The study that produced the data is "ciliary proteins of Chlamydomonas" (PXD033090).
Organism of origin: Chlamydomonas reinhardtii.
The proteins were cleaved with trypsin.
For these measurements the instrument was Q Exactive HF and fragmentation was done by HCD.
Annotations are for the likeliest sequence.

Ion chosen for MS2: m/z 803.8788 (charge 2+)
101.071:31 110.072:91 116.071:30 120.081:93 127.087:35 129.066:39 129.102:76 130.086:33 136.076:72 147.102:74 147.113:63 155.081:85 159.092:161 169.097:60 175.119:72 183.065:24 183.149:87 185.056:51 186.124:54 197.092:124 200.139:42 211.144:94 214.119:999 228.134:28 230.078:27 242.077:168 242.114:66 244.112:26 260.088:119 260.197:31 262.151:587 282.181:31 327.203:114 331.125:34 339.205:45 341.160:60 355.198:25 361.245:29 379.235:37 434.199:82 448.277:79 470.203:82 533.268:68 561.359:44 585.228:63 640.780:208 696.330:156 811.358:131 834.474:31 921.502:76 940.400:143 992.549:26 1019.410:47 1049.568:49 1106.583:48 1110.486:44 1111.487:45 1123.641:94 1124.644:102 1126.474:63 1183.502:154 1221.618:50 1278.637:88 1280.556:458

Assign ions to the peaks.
{"y1 +R": 175.12, "y2 +S": 262.15, "y4 +GD": 434.20, "y5 +V": 533.27, "y6 +Y": 696.33, "y7 +D": 811.36, "y8 +E": 940.40, "y9 +W": 1126.47, "y10 +G": 1183.50, "y11 +P": 1280.56, "y11++": 640.78, "b2 +VN": 214.12, "b3 +L": 327.20, "b2-NH3": 197.09, "a2": 186.12, "internal-PG-CO": 127.09, "internal-PG": 155.08, "internal-LP-CO": 183.15, "internal-NL-CO": 200.14, "internal-LP": 211.14, "internal-NL": 228.13, "internal-GDS-H2O": 242.08, "internal-GDS": 260.09, "internal-PGW": 341.16, "internal-PGWE": 470.20, "internal-PGWED": 585.23, "imm(Y)": 136.08, "imm(W)": 159.09}

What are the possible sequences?
  VNLPGWEDYVGDSR, 99%

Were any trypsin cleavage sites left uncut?
None.

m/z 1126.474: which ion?
Ion: y9. m/z: 1126.474. Corresponds to the last 9 residues (WEDYVGDSR), charge 1+.

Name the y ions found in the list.
y1, y2, y4, y5, y6, y7, y8, y9, y10 and y11.